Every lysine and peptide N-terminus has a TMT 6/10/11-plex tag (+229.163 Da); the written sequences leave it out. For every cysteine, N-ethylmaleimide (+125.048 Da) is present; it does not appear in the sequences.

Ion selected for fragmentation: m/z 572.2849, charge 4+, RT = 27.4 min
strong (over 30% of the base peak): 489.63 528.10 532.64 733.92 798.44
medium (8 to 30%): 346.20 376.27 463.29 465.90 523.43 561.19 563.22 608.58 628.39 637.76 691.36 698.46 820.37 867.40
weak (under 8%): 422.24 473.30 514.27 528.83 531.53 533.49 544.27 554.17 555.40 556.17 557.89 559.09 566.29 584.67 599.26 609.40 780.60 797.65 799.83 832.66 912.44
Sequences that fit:
1. HSVGELQHM(ox)MAECSK [tentative]
2. HSVGELQHMM(ox)AECSK [speculative]
Precursor neutral mass: 2285.110 Da
Labelled peaks (first sequence): y3^2 346.20; y1 376.27; y2 463.29; b10^3 465.90; b11^3 489.63; b12^3 532.64; b14^3 637.76; y3 691.36; b10^2 698.46; b11^2 733.92; b12^2 798.44; y4 820.37; y12^2 867.40; b13^2 912.44

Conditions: The sample material stems from Mus musculus. Proteolytic enzyme: trypsin. Instrument: LTQ Orbitrap Velos (fragmentation by CID). Fragment masses are of low resolution, good to about 0.5 m/z.